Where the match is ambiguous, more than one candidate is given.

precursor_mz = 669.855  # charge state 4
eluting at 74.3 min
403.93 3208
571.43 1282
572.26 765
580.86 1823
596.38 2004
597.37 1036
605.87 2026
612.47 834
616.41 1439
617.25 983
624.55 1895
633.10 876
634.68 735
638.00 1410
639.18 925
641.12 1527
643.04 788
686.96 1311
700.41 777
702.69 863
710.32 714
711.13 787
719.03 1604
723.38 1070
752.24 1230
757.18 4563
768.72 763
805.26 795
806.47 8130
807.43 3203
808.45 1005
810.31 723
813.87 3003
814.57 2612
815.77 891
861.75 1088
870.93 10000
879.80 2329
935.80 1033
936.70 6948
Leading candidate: DSMTHLERKVNAPFIMPIASKYK, probable, 90%
Elemental formula: C120H194N32O33S2 | Calculated mass: 2675.3927 Da | Protein match: Eukaryotic peptide chain release factor GTP-binding subunit (sup35, O74718) | Position in protein: 456-478 | Neutral mass: 2675.391 Da | Order not fixed by the main ion series: D1-H5, L6-F14, P17-I18, A19-K23
Fragment ions: 403.93 y7^2+ | 580.86 b15^3+ | 596.38 y5 | 597.37 y5 13C | 624.55 b16^3+ | 702.69 y18^3+ | 806.47 y7 | 807.43 y7 13C | 813.87 b14^2+ | 870.93 b15^2+

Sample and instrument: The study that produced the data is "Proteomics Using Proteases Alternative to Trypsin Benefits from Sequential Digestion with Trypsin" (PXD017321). The biological source of the sample is Schizosaccharomyces pombe OY26. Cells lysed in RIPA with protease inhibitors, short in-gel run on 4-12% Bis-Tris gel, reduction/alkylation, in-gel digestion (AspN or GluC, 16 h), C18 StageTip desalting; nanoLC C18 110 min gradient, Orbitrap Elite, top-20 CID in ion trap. Sample details: strain: oy26; material: whole cell lysate; extract: in-gel digest with AspN. The digestion used Asp-N. Precursors were fragmented using CID; instrument: LTQ Orbitrap Elite. Fragment m/z values are accurate only to about 0.5.